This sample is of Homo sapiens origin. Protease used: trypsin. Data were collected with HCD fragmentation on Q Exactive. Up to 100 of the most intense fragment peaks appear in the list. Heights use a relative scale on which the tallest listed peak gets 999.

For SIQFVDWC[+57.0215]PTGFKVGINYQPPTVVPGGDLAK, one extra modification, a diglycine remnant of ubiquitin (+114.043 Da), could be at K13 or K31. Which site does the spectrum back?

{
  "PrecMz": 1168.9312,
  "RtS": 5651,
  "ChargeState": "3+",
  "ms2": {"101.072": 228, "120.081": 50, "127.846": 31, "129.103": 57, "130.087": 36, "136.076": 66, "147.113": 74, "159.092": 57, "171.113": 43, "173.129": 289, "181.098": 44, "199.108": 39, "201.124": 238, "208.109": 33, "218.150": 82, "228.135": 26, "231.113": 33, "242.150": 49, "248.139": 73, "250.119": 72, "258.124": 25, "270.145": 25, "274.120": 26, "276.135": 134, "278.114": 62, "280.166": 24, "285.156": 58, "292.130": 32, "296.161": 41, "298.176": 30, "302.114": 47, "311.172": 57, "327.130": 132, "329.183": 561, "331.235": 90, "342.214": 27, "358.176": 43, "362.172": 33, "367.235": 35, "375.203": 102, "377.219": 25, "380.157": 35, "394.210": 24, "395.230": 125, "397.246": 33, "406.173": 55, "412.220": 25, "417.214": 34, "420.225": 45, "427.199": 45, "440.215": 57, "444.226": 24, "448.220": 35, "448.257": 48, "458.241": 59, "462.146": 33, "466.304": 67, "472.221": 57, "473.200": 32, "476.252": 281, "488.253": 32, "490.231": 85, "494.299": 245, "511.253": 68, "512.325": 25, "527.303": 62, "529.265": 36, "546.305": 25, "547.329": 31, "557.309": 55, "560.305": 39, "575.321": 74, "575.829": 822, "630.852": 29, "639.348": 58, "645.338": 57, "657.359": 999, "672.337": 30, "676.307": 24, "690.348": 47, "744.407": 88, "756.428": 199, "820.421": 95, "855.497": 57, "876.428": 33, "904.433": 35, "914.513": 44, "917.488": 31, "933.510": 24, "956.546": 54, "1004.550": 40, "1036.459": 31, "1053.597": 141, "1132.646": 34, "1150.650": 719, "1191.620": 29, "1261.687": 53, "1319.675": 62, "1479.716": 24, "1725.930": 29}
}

The modification is located at K13, i.e. SIQFVDWC[+57.0215]PTGFK[+114.0429]VGINYQPPTVVPGGDLAK. It is K13, and not K31, that fits y12++ at 575.829, y7 at 657.359 and y12 at 1150.650.

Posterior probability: 99%
Fragment annotation: 101.072 Imm-Q; 120.081 Imm-F; 129.103 y1-H2O; 130.087 y1-NH3; 136.076 Imm-Y; 147.113 y1; 159.092 Imm-W; 171.113 internal GI; 173.129 a2; 181.098 internal PT-H2O; 199.108 internal PT; 201.124 b2; 218.150 y2; 228.135 internal IN; 242.150 internal IQ; 248.139 internal QF-CO; 250.119 internal NY-CO; 274.120 internal DW-CO; 276.135 internal QF; 278.114 internal NY; 280.166 internal PTV-H2O; 285.156 internal GIN; 292.130 internal YQ; 296.161 internal PPT; 298.176 internal PTV; 302.114 internal DW; 311.172 b3-H2O; 327.130 internal PGGD; 329.183 b3; 331.235 y3; 342.214 internal K[+114.0429]V; 362.172 internal FVD; 375.203 internal QFV; 395.230 internal PPTV; 397.246 internal PTVV; 406.173 internal NYQ; 440.215 internal PGGDL; 448.220 internal GINY; 448.257 a4; 458.241 b4-H2O; 462.146 internal DWC[+57.0215]; 476.252 b4; 490.231 internal QFVD; 494.299 internal PPTVV; 511.253 internal PGGDLA; 527.303 y11++; 546.305 internal GFK[+114.0429]V; 547.329 a5; 557.309 b5-H2O; 560.305 y6; 575.321 b5; 575.829 y12++; 630.852 y13-H2O++; 639.348 y7-H2O; 645.338 internal PTGFK[+114.0429]; 657.359 y7; 672.337 b6-H2O; 690.348 b6; 744.407 internal PTGFK[+114.0429]V; 756.428 y8; 855.497 y9; 876.428 b7; 956.546 y10; 1036.459 b8; 1053.597 y11; 1132.646 y12-H2O; 1150.650 y12; 1261.687 y13-NH3; 1725.930 y17